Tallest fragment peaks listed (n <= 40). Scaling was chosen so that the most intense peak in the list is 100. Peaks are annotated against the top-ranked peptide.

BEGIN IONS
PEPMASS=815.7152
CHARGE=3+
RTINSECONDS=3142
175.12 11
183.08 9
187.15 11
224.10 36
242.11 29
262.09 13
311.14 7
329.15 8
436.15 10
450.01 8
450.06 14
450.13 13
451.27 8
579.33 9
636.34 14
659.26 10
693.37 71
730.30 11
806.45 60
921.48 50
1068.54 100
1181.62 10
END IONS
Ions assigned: 175.12 [y1 +R]; 451.27 [y3 +YL]; 579.33 [y4 +Q]; 636.34 [y5 +G]; 693.37 [y6 +G]; 806.45 [y7 +L]; 921.48 [y8 +D]; 1068.54 [y9 +F]; 1181.62 [y10 +L]; 242.11 [b2 +[+42.0106]-AQ]; 329.15 [b3 +S]; 659.26 [b6 +SQD]; 730.30 [b7 +A]; 224.10 [b2-H2O]; 311.14 [b3-H2O]; 262.09 [int(M[+15.9949]N)]
Interpretation: [+42.0106]-AQSSQDAVSSM[+15.9949]NLFDLGGQYLR
Certainty: 0.85
Error: -1.6 ppm
Intensity explained: 87%
Bond coverage: 13 of 21
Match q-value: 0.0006
Precursor neutral mass: 2444.124 Da

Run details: The sample was taken from Homo sapiens. The study asks which proteins interact with the autophagy receptor CALCOCO1 and how it mediates ER-phagy. EGFP-CALCOCO1 was immunoprecipitated from stably expressing HEK293 cells and bound proteins were identified by mass spectrometry, filtered against a GFP control pull-down. Sample details: strain: Flp-In T-REx HEK293; material: cell lysate; genotype: stable expression of EGFP-CALCOCO1; treatment: bait: EGFP-CALCOCO1; extract: GFP immunoprecipitate. Enzymatic digestion was performed using trypsin. Tandem mass spectra were obtained on Q Exactive by means of HCD fragmentation.